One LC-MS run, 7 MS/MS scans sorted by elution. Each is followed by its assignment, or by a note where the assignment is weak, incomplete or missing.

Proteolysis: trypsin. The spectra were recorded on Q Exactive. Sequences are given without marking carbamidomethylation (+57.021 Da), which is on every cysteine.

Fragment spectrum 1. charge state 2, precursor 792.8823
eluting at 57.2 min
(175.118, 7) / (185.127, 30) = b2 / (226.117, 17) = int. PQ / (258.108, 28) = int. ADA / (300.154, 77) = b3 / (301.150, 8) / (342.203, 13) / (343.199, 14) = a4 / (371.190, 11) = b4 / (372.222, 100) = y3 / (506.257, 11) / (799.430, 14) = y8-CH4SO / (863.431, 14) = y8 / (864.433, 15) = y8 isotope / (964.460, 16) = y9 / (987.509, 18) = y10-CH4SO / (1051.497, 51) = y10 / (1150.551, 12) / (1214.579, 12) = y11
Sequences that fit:
1. LADAYSTGSSLM(+15.99)PQK, very high, 99%
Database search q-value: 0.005; Neutral mass: 1583.750 Da; Order taken from the database: L1-A2, G8-M12, P13-K15

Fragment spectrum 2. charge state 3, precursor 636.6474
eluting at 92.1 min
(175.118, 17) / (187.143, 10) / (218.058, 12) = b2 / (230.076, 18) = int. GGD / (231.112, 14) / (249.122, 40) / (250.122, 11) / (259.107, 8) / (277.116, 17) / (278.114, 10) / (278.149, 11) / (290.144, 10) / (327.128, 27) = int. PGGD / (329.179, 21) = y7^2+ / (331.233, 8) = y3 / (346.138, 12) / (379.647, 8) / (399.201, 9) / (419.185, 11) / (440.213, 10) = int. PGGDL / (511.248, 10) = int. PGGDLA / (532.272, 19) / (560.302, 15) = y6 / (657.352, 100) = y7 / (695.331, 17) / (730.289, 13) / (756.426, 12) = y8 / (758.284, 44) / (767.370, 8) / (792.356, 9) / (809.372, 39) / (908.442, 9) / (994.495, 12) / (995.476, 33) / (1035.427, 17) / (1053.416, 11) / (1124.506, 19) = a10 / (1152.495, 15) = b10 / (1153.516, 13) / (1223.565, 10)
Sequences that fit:
1. CGINYQAPTFVPGGDLAK, high, 90%
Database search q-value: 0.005; Neutral mass: 1906.920 Da; Order taken from the database: C1-G2, I3-F10, G13-D15, L16-K18

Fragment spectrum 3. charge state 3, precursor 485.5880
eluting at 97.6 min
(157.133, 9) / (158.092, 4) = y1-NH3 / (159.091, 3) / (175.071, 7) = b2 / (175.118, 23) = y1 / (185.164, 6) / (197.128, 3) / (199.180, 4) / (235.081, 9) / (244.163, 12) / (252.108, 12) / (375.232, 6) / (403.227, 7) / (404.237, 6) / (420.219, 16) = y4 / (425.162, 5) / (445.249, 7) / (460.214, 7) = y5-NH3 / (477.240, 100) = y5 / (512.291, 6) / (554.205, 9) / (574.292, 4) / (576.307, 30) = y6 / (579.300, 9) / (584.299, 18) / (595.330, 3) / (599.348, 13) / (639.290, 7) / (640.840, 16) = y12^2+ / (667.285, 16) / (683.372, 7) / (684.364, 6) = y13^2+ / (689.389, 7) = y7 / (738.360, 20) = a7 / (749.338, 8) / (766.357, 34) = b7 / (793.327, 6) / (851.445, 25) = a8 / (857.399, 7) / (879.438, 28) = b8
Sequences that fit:
1. SSVDEIILVGGSTR + a sodium ion in place of a proton (+21.982 Da) (site open), high, 90%
Neutral mass: 1453.742 Da

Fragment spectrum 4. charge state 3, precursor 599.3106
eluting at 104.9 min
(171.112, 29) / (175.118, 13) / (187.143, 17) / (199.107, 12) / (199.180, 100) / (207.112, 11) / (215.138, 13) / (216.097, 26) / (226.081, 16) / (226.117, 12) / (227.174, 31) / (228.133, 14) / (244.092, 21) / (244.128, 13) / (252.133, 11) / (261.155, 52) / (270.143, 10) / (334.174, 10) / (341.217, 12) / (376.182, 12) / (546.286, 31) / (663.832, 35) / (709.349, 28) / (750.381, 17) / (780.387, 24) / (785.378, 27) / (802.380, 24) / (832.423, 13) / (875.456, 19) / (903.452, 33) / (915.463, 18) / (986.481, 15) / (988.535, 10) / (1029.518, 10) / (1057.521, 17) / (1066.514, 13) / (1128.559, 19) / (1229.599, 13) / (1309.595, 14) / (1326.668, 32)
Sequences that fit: none found
Neutral mass: 1794.910 Da

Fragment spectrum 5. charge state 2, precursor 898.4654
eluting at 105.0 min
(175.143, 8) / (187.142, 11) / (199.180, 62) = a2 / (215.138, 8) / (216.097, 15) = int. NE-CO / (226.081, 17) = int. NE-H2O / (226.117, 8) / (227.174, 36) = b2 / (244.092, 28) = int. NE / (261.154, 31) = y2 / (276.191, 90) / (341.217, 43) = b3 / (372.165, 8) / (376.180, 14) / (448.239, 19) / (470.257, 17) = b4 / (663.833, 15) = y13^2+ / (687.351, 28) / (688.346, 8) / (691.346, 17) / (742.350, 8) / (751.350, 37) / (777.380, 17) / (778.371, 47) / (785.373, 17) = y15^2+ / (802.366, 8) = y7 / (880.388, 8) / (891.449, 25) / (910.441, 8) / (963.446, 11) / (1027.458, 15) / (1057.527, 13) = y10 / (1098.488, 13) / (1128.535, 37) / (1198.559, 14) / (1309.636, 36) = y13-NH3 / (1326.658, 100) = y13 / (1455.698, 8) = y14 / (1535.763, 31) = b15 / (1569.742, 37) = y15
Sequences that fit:
1. IINEPTAAAIAYGLDNK, carrying a sodium ion in place of a proton (+21.982 Da) at an undetermined site, low, 40%
Neutral mass: 1794.916 Da

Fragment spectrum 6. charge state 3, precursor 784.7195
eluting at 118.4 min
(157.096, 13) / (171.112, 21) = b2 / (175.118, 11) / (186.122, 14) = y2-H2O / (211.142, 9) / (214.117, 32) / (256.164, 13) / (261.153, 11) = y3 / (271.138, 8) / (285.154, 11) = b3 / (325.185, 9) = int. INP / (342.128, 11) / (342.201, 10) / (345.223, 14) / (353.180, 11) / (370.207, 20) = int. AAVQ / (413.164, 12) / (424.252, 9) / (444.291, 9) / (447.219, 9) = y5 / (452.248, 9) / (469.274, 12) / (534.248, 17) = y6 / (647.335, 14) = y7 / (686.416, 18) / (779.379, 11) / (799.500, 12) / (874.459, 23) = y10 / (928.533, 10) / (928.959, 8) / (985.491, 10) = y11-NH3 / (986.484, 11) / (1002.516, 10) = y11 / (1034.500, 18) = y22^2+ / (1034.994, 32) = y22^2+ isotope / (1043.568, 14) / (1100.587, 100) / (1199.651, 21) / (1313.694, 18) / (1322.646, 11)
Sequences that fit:
1. GINPDEAVAYGAAVQGGILSGEGGK, carrying a sodium ion in place of a proton (+21.982 Da) at an undetermined site, low, 40%
Neutral mass: 2351.137 Da

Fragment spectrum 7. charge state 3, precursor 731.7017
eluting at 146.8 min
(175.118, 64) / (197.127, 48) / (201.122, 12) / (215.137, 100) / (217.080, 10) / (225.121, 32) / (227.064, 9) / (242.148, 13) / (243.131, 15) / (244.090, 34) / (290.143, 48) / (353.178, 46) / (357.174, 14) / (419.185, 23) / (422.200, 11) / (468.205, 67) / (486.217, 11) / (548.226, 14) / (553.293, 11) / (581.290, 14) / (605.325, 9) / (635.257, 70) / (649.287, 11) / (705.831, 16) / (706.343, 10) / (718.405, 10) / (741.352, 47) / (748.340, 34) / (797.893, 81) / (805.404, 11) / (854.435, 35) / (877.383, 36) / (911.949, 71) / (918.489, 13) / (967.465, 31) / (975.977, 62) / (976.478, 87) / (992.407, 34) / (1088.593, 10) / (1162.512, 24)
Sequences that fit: none found
Neutral mass: 2192.083 Da